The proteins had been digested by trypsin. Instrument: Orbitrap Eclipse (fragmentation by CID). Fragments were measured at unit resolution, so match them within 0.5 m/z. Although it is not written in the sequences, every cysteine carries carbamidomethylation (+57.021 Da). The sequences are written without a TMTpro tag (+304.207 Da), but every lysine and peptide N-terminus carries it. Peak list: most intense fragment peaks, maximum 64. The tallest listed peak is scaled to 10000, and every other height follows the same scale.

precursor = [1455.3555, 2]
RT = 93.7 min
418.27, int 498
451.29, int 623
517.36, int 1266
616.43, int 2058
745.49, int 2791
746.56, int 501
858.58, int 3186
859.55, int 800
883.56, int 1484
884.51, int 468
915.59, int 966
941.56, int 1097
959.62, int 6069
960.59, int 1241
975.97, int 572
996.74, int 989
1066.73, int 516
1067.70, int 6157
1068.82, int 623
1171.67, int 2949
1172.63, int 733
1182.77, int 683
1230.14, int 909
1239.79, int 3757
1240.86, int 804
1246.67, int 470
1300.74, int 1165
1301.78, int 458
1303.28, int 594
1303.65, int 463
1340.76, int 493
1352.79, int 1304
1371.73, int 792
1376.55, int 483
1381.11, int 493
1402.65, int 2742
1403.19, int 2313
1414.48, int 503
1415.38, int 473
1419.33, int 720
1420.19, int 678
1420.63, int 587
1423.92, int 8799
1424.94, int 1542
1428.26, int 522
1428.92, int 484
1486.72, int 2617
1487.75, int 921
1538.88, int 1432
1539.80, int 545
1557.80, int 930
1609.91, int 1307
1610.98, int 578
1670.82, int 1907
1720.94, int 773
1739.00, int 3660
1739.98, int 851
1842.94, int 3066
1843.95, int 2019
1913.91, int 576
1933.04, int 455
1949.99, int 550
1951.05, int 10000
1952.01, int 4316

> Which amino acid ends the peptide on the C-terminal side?
Lysine, written K.

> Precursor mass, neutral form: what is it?
Subtract 1.00728 from the m/z and multiply the result by 2: 2908.696 Da.

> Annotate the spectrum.
y1 +K = 451.29, y2 +K = 883.56, y3 +L = 996.74, y4 +A = 1067.70, y5 +D = 1182.77, y6 +G = 1239.79, y7 +L = 1352.79, y8 +A = 1423.92, y9 +D = 1538.88, y10 +A = 1609.91, y11 +E = 1739.00, y13 +PD = 1951.05, y13++ = 975.97, y18++ = 1246.67, b1 +L = 418.27, b2 +V = 517.36, b3 +V = 616.43, b4 +E = 745.49, b5 +L = 858.58, b6 +T = 959.62, b8 +PD = 1171.67, b9 +E = 1300.74, b10 +A = 1371.73, b11 +D = 1486.72, b12 +A = 1557.80, b13 +L = 1670.82, b15 +GD = 1842.94, b16 +A = 1913.91, b18++ +LK = 1230.14, y11-H2O = 1720.94, y13-H2O = 1933.04, b6-H2O = 941.56, b4 M+1 = 746.56, b5 M+1 = 859.55, y2 M+1 = 884.51, b6 M+1 = 960.59, y4 M+1 = 1068.82, b8 M+1 = 1172.63, y6 M+1 = 1240.86, b9 M+1 = 1301.78, y8 M+1 = 1424.94, b11 M+1 = 1487.75, y10 M+1 = 1610.98, y11 M+1 = 1739.98, b15 M+1 = 1843.95, y13 M+1 = 1952.01

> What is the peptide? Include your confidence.
LVVELTPDEADALGDALKK
Conf.: almost certain, 99%

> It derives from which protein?
DUF3117 domain-containing protein (J4032_06065, A0ABY3WHQ3), residues 34 to 52.

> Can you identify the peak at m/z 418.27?
m/z 418.27 is assigned as b1, that is, the first residue (L), charge 1+.